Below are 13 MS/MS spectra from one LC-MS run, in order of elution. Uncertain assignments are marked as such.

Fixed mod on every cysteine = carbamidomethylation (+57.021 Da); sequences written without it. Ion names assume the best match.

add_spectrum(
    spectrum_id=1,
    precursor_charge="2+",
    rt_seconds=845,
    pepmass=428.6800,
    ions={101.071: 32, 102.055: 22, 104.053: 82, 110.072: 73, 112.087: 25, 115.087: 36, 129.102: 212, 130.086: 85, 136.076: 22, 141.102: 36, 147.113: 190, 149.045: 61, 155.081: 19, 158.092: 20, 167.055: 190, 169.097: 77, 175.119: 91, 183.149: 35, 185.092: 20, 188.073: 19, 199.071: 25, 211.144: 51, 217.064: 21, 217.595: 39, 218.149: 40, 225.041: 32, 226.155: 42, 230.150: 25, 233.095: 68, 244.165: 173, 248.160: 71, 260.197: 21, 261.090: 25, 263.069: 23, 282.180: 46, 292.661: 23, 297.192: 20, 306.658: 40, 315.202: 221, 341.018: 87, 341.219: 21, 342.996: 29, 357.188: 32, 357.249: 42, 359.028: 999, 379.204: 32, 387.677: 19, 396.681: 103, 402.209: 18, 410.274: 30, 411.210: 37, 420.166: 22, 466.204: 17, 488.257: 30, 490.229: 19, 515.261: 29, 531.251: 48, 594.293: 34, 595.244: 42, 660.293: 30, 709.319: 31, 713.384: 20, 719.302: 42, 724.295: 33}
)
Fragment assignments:
* 147.113 = y1
* 248.160 = y2
* 379.204 = y3
* 594.293 = y5
* 709.319 = y6
* 263.069 = b2
* 129.102 = y1-18
* 130.086 = y1-17
* 230.150 = y2-18
* 490.229 = y4-17
* 199.071 = b2-64
* 396.681 = precursor-64(2+)
* 420.166 = precursor-17(2+)
* 101.071 = immonium Q
* 104.053 = immonium M
Possible sequences:
* M[Oxidation]DSQMTK (0.90)
Calculated mass: 855.3466 Da | Precursor error: -1.4 ppm | Share of listed intensity explained: 23% | Bonds covered: 5 of 6 | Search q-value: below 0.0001

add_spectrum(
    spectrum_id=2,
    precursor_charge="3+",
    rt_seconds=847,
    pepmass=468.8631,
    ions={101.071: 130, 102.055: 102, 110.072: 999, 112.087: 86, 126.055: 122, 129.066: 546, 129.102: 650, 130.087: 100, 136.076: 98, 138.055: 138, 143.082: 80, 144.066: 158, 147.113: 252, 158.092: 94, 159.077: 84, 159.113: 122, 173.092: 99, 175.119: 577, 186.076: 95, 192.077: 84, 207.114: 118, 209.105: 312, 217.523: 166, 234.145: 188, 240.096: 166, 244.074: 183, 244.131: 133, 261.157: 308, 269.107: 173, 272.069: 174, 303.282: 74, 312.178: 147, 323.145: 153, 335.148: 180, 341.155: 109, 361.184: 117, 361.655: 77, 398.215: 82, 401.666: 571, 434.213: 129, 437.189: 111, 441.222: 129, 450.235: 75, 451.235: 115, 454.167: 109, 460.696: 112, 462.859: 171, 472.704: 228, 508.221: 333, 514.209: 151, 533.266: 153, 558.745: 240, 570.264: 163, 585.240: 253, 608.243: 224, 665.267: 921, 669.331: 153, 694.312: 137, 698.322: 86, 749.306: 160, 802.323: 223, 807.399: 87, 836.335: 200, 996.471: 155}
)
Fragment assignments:
* 175.119 = y1
* 335.148 = y2
* 608.243 = y5
* 665.267 = y6
* 802.323 = y7
* 401.666 = y7(2+)
* 437.189 = y8(2+)
* 472.704 = y9(2+)
* 508.221 = y10(2+)
* 558.745 = y11(2+)
* 158.092 = y1-17
* 272.069 = b2-17
* 514.209 = b5-18
* 585.240 = b6-18
* 361.655 = b7-18(2+)
* 836.335 = b9-18
* 101.071 = a1
* 462.859 = precursor-18(3+)
* 143.082 = internal-AA
* 173.092 = internal-TA
* 209.105 = internal-AH
* 244.131 = internal-TAA
* 323.145 = internal-AHGG
* 102.055 = immonium E
* 110.072 = immonium H
* 112.087 = immonium R-17
Possible sequences:
* QCTAAAHGGSECR (0.99)
Calculated mass: 1403.5670 Da | Precursor error: +0.3 ppm | Share of listed intensity explained: 53% | Bonds covered: 9 of 12 | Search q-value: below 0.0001

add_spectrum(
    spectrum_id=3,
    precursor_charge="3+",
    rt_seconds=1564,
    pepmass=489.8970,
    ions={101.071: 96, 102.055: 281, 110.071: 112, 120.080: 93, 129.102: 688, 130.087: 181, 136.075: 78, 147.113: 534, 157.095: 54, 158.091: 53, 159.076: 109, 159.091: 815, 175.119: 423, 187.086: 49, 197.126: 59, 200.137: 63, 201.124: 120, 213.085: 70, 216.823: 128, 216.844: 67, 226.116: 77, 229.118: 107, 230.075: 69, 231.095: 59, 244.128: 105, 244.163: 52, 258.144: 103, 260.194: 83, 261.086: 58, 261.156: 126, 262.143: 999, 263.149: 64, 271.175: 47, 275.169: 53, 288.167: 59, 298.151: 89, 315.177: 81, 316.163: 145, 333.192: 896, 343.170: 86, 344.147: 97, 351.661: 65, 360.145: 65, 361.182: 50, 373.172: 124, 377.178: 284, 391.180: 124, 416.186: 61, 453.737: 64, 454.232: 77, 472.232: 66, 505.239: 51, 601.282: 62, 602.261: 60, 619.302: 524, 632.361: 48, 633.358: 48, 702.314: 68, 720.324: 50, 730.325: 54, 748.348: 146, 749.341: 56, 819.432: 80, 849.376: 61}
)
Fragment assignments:
* 175.119 = y1
* 377.178 = y3
* 619.302 = y5
* 748.348 = y6
* 505.239 = b5
* 720.324 = b7
* 849.376 = b8
* 158.091 = y1-17
* 360.145 = y3-17
* 730.325 = y6-18
* 601.282 = b6-18
* 602.261 = b6-17
* 702.314 = b7-18
* 351.661 = b7-18(2+)
* 416.186 = b8-18(2+)
* 333.192 = a3
* 102.055 = immonium E
Possible sequences:
* KMTGSNTEEIDSR (0.90)
Calculated mass: 1466.6671 Da | Precursor error: +1.4 ppm | Share of listed intensity explained: 33% | Bonds covered: 5 of 12 | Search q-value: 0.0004

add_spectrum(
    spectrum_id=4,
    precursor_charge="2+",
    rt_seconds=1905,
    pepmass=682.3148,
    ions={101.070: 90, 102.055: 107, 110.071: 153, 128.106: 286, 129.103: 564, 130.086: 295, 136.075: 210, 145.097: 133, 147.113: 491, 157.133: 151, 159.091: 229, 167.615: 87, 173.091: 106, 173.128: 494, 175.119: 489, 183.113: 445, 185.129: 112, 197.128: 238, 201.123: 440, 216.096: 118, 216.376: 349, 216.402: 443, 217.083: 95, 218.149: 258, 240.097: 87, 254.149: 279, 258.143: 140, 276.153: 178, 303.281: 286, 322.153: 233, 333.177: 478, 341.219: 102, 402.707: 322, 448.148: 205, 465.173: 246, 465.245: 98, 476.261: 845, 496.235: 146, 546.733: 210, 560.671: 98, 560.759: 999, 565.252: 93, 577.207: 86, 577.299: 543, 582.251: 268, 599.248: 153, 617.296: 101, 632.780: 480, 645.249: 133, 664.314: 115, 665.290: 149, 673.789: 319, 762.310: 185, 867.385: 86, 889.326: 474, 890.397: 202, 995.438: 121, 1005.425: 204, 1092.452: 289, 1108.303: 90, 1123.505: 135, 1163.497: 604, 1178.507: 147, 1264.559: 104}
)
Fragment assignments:
* 147.113 = y1
* 276.153 = y2
* 599.248 = y4
* 762.310 = y5
* 890.397 = y6
* 1005.425 = y7
* 1092.452 = y8
* 546.733 = y8(2+)
* 1163.497 = y9
* 582.251 = y9(2+)
* 1264.559 = y10
* 632.780 = y10(2+)
* 201.123 = b2
* 129.103 = y1-18
* 130.086 = y1-17
* 258.143 = y2-18
* 183.113 = b2-18
* 254.149 = b3-18
* 173.128 = a2
* 673.789 = precursor-17(2+)
* 102.055 = immonium E
* 136.075 = immonium Y
Possible sequences:
* VTASDKYCYEK (0.99)
Calculated mass: 1362.6126 Da | Precursor error: +1.8 ppm | Share of listed intensity explained: 41% | Bonds covered: 9 of 10 | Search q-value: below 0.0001

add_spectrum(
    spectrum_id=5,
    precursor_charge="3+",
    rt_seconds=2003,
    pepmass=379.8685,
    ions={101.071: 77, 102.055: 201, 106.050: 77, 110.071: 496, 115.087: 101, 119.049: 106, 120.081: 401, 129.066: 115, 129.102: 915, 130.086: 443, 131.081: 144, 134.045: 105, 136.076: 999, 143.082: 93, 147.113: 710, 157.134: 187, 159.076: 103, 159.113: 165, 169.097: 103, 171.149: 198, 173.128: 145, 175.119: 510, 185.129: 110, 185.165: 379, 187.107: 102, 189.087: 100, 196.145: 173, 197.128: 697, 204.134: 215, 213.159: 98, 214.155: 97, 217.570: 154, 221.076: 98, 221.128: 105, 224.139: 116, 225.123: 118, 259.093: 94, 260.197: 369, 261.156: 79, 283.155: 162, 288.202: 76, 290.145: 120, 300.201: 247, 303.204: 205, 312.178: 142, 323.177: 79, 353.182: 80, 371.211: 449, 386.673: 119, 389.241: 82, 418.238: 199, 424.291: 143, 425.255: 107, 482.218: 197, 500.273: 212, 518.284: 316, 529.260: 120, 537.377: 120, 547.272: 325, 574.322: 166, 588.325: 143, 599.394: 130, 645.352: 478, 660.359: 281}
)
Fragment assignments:
* 175.119 = y1
* 290.145 = y2
* 418.238 = y3
* 283.155 = y4(2+)
* 189.087 = a2
* 102.055 = immonium E
* 120.081 = immonium F
Possible sequences:
* SEKLDFKDR (0.70)
* KM[Oxidation]IETEELK selected as M+1 (0.10)
* none of these (0.20)
Different peptides fit this precursor.

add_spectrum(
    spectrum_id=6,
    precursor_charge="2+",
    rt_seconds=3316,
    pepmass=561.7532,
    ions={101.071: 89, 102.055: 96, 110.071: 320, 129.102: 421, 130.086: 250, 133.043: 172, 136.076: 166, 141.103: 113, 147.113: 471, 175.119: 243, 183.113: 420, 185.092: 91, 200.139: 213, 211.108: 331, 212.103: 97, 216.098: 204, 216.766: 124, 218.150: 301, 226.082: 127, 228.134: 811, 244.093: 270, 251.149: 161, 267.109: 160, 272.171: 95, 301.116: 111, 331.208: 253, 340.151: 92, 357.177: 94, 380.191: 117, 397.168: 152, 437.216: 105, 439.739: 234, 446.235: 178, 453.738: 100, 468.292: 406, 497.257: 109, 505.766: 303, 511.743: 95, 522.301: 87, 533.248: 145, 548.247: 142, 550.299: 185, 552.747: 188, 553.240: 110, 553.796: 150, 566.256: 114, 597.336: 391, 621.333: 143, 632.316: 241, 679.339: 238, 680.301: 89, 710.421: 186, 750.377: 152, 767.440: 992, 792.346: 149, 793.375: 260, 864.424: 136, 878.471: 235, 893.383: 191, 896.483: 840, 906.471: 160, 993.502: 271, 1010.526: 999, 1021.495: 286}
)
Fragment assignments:
* 175.119 = y1
* 331.208 = y3
* 446.235 = y4
* 632.316 = y5
* 792.346 = y6
* 212.103 = b2-18
* 101.071 = a1
* 552.747 = precursor-18(2+)
* 553.240 = precursor-17(2+)
* 133.043 = immonium C(cam)
Possible sequences:
* QTTCWDGVR (0.90)
Calculated mass: 1121.4924 Da | Precursor error: -0.5 ppm | Share of listed intensity explained: 11% | Bonds covered: 5 of 8 | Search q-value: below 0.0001
Likely interfering peptide: INEGLEHLAK, 2+, precursor 562.31. Ions: y1 147.113, y2 218.150, b2 228.134, b3 357.177, y4 468.292, y5 597.336, y6 710.421, y7 767.440, y8 896.483, b8 906.471, y9 1010.526

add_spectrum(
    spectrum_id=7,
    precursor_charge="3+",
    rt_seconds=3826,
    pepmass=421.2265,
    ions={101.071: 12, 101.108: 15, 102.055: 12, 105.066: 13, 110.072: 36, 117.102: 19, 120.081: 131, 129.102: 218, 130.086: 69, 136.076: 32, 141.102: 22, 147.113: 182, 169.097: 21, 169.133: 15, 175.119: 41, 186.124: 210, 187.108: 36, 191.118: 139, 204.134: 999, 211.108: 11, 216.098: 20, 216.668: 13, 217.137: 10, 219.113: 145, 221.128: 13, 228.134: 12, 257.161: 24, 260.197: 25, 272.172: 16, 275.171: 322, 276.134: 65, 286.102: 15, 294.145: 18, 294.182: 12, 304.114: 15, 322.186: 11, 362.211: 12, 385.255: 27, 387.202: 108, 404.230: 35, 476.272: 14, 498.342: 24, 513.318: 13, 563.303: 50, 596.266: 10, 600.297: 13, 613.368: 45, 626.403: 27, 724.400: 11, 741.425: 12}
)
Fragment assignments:
* 147.113 = y1
* 260.197 = y2
* 476.272 = y4
* 563.303 = y5
* 600.297 = b5
* 129.102 = y1-18
* 130.086 = y1-17
* 387.202 = y7-17(2+)
* 101.071 = immonium Q
* 101.108 = immonium K
* 102.055 = immonium E
Possible sequences:
* DKLDQVSSEIK (0.90)
Calculated mass: 1260.6561 Da | Precursor error: +1.2 ppm | Share of listed intensity explained: 21% | Bonds covered: 5 of 10 | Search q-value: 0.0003
Likely interfering peptide: VQDLPLR, 2+, precursor 420.75. Ions: y1 175.119, b2 228.134, y3 385.255, y4 498.342, y5 613.368, y6 741.425

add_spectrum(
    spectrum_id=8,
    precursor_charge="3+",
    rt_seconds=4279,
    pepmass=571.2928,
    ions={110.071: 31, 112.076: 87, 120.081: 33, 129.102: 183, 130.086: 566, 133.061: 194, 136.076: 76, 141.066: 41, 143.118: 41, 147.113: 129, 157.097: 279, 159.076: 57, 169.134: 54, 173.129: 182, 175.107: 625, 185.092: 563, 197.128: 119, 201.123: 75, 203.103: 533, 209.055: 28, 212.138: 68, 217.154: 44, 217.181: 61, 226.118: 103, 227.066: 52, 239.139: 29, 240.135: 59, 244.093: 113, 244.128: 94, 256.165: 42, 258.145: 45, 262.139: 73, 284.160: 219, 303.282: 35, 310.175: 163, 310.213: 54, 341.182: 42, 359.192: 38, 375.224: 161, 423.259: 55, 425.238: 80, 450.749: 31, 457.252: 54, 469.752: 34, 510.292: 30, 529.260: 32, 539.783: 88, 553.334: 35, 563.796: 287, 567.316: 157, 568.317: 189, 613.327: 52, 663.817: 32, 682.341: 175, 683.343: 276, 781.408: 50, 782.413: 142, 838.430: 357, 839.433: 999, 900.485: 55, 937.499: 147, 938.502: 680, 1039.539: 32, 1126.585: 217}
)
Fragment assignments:
* 457.252 = y4
* 900.485 = y8
* 450.749 = y8(2+)
* 1126.585 = y10
* 563.796 = y10(2+)
* 613.327 = y11(2+)
* 244.093 = b2
* 683.343 = b7
* 227.066 = b2-17
Possible sequences:
* DQGSVVPESLKDQGPR (0.90)
Calculated mass: 1710.8537 Da | Precursor error: +1.7 ppm | Share of listed intensity explained: 12% | Bonds covered: 6 of 15 | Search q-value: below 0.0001
Likely interfering peptide: TTVGVDGSLYK, 2+, precursor 570.30. Ions: y1 147.113, b2 203.103, y2 310.175, b4 359.192, y3 423.259, y4 510.292, y5 567.316, y6 682.341, y7 781.408, y8 838.430, y9 937.499

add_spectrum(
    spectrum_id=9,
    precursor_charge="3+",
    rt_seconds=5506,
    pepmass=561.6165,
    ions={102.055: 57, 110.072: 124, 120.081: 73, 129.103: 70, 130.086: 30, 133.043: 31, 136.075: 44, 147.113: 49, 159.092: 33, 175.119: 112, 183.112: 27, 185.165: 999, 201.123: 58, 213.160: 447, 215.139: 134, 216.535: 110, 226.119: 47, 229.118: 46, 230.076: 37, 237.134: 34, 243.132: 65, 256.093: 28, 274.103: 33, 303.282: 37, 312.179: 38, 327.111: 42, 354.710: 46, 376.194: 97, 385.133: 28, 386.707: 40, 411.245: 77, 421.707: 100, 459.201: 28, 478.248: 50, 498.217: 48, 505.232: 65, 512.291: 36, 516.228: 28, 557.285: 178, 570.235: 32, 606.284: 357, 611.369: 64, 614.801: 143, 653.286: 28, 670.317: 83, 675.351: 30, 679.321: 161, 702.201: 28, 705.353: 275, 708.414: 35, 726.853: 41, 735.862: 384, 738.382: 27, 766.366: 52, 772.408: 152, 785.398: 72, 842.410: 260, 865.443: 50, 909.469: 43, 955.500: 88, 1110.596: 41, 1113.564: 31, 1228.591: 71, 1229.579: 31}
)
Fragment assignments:
* 175.119 = y1
* 312.179 = y2
* 411.245 = y3
* 512.291 = y4
* 675.351 = y5
* 772.408 = y6
* 386.707 = y6(2+)
* 1110.596 = y9
* 229.118 = b2
* 201.123 = a2
* 110.072 = immonium H
* 133.043 = immonium C(cam)
* 136.075 = immonium Y
Possible sequences:
* IDPSCPQLPYTVHR (0.90)
Calculated mass: 1681.8246 Da | Precursor error: +1.8 ppm | Share of listed intensity explained: 13% | Bonds covered: 8 of 13 | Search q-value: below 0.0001

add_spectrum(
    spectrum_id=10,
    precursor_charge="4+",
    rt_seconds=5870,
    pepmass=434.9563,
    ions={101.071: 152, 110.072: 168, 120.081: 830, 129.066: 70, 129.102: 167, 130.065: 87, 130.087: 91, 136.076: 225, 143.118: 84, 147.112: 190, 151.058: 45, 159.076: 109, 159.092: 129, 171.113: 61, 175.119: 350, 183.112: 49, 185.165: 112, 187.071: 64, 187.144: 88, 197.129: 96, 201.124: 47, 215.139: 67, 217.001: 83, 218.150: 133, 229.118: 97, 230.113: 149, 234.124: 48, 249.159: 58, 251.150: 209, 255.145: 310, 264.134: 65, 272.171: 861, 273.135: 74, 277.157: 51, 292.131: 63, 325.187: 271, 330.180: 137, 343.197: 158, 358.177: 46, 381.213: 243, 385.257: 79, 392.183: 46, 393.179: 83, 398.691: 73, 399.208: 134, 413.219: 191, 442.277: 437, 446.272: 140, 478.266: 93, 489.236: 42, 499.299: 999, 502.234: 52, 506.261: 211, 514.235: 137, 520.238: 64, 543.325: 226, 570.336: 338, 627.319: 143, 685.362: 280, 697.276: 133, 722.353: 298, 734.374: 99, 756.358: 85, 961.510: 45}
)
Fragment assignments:
* 175.119 = y1
* 399.208 = y3
* 514.235 = y4
* 627.319 = y5
* 251.150 = b2
* 697.276 = b6
* 398.691 = y6-17(2+)
* 110.072 = immonium H
* 159.092 = immonium W
Possible sequences:
* LHTDDDLNWLDHSR (0.90)
Calculated mass: 1735.7914 Da | Precursor error: +2.7 ppm | Share of listed intensity explained: 14% | Bonds covered: 6 of 13 | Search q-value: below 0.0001
Likely interfering peptide: ITQYLDAGGIPR, 3+, precursor 435.24. Ions: b2 215.139, y2 272.171, b3 343.197, y3 385.257, y4 442.277, y5 499.299, b4 506.261, y6 570.336, y7 685.362, b6 734.374, y9 961.510

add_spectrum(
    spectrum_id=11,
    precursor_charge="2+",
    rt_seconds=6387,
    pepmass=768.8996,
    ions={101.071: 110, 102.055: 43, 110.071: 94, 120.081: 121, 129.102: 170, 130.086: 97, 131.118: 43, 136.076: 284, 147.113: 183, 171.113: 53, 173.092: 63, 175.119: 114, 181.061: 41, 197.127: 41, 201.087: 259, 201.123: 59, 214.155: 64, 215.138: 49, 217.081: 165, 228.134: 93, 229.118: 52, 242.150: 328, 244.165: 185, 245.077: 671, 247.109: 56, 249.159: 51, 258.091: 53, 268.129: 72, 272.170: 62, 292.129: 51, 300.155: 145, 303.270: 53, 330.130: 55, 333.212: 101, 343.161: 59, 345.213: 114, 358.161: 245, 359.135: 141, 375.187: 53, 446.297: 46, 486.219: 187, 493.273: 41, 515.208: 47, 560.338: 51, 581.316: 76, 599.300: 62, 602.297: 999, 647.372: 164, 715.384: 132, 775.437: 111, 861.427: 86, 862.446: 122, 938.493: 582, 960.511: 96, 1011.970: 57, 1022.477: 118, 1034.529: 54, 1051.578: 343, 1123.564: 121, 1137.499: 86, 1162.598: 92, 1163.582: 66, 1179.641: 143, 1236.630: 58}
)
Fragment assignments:
* 147.113 = y1
* 333.212 = y3
* 446.297 = y4
* 560.338 = y5
* 647.372 = y6
* 775.437 = y7
* 938.493 = y8
* 1051.578 = y9
* 1179.641 = y10
* 245.077 = b2
* 358.161 = b3
* 486.219 = b4
* 599.300 = b5
* 129.102 = y1-18
* 130.086 = y1-17
* 581.316 = y10-18(2+)
* 217.081 = a2
* 201.123 = internal-LS
* 214.155 = internal-IQ-28
* 228.134 = internal-NL
* 242.150 = internal-IQ
* 292.129 = internal-YQ
* 101.071 = immonium Q
* 102.055 = immonium E
* 136.076 = immonium Y
Possible sequences:
* DEIQIYQSNLSVK (0.99)
Calculated mass: 1535.7831 Da | Precursor error: +1.0 ppm | Share of listed intensity explained: 51% | Bonds covered: 10 of 12 | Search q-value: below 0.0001
Likely interfering peptide: GDLNDCFIPCTPK, 2+, precursor 768.85. Ions: y2 244.165, y3 345.213, b5 515.208, y5 602.297, y6 715.384, y7 862.446, y8 1022.477, y9 1137.499

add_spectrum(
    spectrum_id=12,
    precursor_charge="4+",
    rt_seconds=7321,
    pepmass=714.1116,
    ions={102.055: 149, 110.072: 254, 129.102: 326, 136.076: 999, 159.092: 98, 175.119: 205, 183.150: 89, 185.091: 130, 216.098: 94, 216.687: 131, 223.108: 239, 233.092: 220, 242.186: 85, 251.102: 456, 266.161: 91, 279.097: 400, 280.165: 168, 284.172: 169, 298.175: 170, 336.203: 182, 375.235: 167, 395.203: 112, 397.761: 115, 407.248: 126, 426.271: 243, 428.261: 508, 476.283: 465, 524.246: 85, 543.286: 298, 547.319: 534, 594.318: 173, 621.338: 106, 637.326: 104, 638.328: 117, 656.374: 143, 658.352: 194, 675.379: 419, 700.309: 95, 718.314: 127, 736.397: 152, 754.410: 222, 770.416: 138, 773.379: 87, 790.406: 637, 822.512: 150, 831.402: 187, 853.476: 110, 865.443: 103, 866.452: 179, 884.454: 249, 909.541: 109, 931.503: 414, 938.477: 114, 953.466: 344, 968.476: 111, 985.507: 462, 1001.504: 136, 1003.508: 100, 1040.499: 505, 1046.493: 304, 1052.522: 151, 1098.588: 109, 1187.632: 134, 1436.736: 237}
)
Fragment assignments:
* 284.172 = y2
* 754.410 = y6
* 853.476 = y7
* 336.203 = b3
* 621.338 = b6
* 129.102 = y1-18
* 266.161 = y2-18
* 736.397 = y6-18
* 1052.522 = y9-17
* 1436.736 = y13-17
* 102.055 = immonium E
* 110.072 = immonium H
Possible sequences:
* VVHAVDGTAENGIHPLSSSEVDELIHK (0.60)
* none of these (0.40)
Likely interfering peptide: YDPSLKPLSVSYDQATSLR, 3+, precursor 714.04. Ions: y1 175.119, b2 279.097, y3 375.235, y4 476.283, y5 547.319, y6 675.379, y7 790.406, y8 953.466, y9 1040.499, b11 1187.632

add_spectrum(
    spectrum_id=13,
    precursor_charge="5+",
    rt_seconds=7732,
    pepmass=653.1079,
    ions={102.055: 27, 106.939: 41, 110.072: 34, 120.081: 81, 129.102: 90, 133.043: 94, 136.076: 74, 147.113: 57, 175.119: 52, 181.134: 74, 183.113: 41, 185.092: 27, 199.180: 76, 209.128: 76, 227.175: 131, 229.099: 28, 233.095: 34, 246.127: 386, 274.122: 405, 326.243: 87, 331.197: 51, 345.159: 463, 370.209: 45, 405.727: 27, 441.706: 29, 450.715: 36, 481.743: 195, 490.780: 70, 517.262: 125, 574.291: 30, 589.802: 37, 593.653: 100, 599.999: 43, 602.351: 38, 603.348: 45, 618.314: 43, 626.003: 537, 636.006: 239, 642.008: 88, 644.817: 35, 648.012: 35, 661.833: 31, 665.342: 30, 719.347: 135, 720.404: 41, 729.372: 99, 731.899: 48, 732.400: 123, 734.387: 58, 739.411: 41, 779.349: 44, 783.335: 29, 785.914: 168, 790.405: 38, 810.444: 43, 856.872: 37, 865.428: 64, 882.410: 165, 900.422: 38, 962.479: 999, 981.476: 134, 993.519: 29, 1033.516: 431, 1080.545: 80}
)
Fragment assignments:
* 147.113 = y1
* 331.197 = y3
* 720.404 = y6
* 993.519 = y8
* 589.802 = y11(2+)
* 618.314 = y12(2+)
* 661.833 = y13(2+)
* 517.262 = y15(3+)
* 779.349 = b6
* 783.335 = b12(2+)
* 856.872 = b13(2+)
* 129.102 = y1-18
* 102.055 = immonium E
* 110.072 = immonium H
* 120.081 = immonium F
* 133.043 = immonium C(cam)
* 136.076 = immonium Y
Possible sequences:
* KFTQCNIEEYHDFLNSGGGACLFNKPSK (0.90)
Calculated mass: 3260.5019 Da | Precursor error: +0.4 ppm | Share of listed intensity explained: 13% | Bonds covered: 10 of 27 | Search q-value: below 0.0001
Likely interfering peptide: CLAPMMSEVIR, 2+, precursor 653.82. Ions: y1 175.119, b2 274.122, b3 345.159, y5 603.348, y6 734.387, y7 865.428, y8 962.479, y9 1033.516

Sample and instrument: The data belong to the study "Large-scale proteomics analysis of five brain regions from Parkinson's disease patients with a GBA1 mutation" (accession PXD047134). Organism(s): Homo sapiens. Non-targeted proteomics of post-mortem brain tissue from Parkinson's disease patients with a GBA1 mutation, idiopathic Parkinson's disease patients and matched controls. The study asks how protein levels and pathways differ between these groups across five brain regions. The sample: material: brain tissue; clinical group: idiopathic Parkinson's disease. Digestion enzyme: trypsin. Instrument = Q Exactive HF; fragmentation = HCD.